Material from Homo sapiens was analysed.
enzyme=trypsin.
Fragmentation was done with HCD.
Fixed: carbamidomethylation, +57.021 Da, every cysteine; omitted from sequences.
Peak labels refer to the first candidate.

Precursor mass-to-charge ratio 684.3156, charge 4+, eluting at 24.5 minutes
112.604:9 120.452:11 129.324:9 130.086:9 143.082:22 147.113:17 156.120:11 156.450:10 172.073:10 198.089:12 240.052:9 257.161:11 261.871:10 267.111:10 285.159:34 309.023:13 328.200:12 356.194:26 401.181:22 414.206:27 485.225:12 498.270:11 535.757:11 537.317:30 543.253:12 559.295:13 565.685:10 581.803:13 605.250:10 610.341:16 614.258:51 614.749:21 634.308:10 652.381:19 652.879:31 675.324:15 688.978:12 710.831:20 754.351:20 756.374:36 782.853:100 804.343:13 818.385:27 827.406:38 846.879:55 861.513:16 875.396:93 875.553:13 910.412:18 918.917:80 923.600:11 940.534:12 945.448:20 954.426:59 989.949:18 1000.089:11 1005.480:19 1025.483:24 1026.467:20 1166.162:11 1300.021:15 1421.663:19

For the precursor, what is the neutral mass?
2733.233 Da, calculated as (m/z − 1.00728) × 4.

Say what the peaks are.
147.113 y1 +K
537.317 y4 +YRA
1005.480 y8
710.831 y12(2+)
754.351 y13(2+) +S
782.853 y14(2+) +G
818.385 y15(2+) +A
846.879 y16(2+) +G
875.396 y17(2+) +G
918.917 y18(2+) +S
954.426 y19(2+) +A
989.949 y20(2+) +A
1025.483 y21(2+) +A
172.073 b3 +GGG
401.181 b6 +SAA
543.253 b8 +AA
756.374 b11 +AAA
827.406 b12 +A
130.086 y1-NH3
910.412 y18-NH3(2+)
143.082 internal-AA
267.111 internal-EH
285.159 internal-AAAA

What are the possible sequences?
GGGSAAAAAAAAASGGAGSDNSVEHSDYRAK - confident, 99%

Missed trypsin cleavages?
Count: 1. Location: after R29.

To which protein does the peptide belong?
Pre-B-cell leukemia transcription factor 1 (PBX1, P40424), residues 123 to 153.

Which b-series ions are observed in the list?
b3, b6, b8, b11 and b12.